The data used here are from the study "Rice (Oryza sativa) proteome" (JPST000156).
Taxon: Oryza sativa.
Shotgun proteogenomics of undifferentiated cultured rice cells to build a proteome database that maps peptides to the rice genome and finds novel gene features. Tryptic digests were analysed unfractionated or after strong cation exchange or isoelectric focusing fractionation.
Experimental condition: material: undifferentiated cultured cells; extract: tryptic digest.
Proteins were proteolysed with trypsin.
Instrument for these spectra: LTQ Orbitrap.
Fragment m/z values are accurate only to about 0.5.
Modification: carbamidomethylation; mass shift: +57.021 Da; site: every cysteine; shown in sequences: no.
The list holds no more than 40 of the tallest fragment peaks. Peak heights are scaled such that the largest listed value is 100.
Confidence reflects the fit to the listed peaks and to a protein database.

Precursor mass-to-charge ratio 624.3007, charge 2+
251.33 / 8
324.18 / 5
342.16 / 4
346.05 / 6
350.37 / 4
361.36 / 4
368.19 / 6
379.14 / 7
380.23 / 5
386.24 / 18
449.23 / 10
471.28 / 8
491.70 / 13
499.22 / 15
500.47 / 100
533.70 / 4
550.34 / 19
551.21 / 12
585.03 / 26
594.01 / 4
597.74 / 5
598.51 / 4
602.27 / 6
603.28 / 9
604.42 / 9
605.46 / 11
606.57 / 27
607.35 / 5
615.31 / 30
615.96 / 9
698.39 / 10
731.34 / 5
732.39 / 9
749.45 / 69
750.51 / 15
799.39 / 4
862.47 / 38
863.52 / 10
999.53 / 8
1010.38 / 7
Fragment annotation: 368.19 = b3-H2O, 386.24 = b3, 449.23 = y3, 471.28 = a4, 499.22 = b4, 500.47 = y8²⁺, 550.34 = y4, 603.28 = y5-H2O, 615.31 = precursor-H2O²⁺, 698.39 = b6, 731.34 = y6-H2O, 732.39 = y6-NH3, 749.45 = y6, 750.51 = y6+i, 799.39 = b7, 862.47 = y7, 863.52 = y7+i, 999.53 = y8
Proposed sequence: FTHLQATCNR [99%]
Mods: only the fixed ones
Error: -0.7 ppm
Intensity explained: 67%
Backbone bonds with an ion: 5 of 9
Observed mass: 1246.587 Da
Residues whose order the peaks leave open: F1-T2, Q5-A6, C8-R10